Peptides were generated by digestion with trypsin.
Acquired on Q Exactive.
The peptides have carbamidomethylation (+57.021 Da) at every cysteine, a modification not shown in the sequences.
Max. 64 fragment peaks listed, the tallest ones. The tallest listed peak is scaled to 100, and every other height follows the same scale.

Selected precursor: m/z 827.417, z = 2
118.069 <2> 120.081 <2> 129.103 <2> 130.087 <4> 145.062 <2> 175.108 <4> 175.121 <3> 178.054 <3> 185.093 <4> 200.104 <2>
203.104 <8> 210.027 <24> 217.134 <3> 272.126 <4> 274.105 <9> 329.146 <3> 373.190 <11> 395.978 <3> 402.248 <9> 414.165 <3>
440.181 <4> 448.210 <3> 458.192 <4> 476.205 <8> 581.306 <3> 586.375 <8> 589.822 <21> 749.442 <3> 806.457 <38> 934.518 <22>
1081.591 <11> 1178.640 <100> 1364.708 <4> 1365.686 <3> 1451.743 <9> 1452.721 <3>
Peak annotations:
175.12 → y1 +R
402.25 → y3 +NL
586.38 → y5 +AL
749.44 → y6 +Y
806.46 → y7 +G
934.52 → y8 +Q
1081.59 → y9 +F
1178.64 → y10 +P
589.82 → y10++
1364.71 → y12 +GE
1451.74 → y13 +S
203.10 → b2 +TT
476.21 → b5 +SGE
581.31 → y10-NH3++
185.09 → b2-H2O
272.13 → b3-H2O
329.15 → b4-H2O
458.19 → b5-H2O
175.11 → a2
448.21 → a5
145.06 → SG internal
274.11 → SGE internal
373.19 → PFQ internal
120.08 → imm F
Proposed sequence: TTSGEPFQGYALNLR (very high)
Modifications: none | Bond coverage: 10 of 14 | Order not fixed by the main ion series: G4-E5, A11-L12, N13-L14